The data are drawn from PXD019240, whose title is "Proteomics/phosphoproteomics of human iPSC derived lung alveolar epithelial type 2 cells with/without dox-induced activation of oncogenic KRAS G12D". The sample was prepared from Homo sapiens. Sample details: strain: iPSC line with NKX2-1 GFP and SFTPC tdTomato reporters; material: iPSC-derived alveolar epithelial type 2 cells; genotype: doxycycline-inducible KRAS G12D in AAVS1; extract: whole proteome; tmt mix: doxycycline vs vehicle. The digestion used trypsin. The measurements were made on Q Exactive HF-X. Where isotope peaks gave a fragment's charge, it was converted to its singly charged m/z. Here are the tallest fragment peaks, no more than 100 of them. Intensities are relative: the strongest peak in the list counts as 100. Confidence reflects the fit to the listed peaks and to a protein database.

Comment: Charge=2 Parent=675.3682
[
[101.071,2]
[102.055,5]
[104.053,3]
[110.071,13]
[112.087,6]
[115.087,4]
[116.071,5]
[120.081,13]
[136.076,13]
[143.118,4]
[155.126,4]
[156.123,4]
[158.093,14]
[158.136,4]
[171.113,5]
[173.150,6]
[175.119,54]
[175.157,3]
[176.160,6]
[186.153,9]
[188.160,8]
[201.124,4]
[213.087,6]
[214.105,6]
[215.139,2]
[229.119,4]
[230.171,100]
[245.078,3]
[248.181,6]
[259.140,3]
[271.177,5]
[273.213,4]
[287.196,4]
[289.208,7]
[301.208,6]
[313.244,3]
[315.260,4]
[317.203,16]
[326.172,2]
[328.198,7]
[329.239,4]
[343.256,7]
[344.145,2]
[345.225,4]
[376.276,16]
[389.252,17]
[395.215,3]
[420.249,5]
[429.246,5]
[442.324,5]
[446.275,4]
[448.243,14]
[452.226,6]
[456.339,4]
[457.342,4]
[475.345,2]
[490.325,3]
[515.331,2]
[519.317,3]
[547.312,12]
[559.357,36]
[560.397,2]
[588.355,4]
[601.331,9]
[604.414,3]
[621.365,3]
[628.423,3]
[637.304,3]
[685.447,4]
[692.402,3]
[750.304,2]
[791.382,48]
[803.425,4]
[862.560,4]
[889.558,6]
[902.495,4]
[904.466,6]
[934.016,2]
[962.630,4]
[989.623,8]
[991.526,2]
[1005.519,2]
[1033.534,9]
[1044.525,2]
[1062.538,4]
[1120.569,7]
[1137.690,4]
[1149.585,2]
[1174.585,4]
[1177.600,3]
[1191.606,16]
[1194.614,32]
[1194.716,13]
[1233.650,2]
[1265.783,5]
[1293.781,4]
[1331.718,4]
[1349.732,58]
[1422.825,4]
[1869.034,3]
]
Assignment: [TMT6plex]-SMVEDITGLR [secure]
Calculated monoisotopic mass: 1348.7223 Da
Precursor mass error: -0.4 ppm
Cleavages seen: 8 of 9
From protein: Desmoplakin (DSP, P15924)
Position in protein: 2792-2801
Organism: Homo sapiens
Measured neutral mass: 1348.722 Da
Order not shown by the fragments: E4-D5
Interpreted peaks: 175.119: y1; 345.225: y3; 446.275: y4; 559.357: y5; 803.425: y7; 902.495: y8; 1033.534: y9; 317.203: b1; 448.243: b2; 547.312: b3; 791.382: b5; 904.466: b6; 1005.519: b7; 1062.538: b8; 158.093: y1-NH3; 271.177: y2-NH3; 328.198: y3-NH3; 429.246: y4-NH3; 1044.525: b8-H2O; 289.208: a1; 420.249: a2; 519.317: a3; 1349.732: prec; 344.145: VED internal; 102.055: immonium E; 104.053: immonium M; 112.087: immonium R-NH3; 230.171: tag ion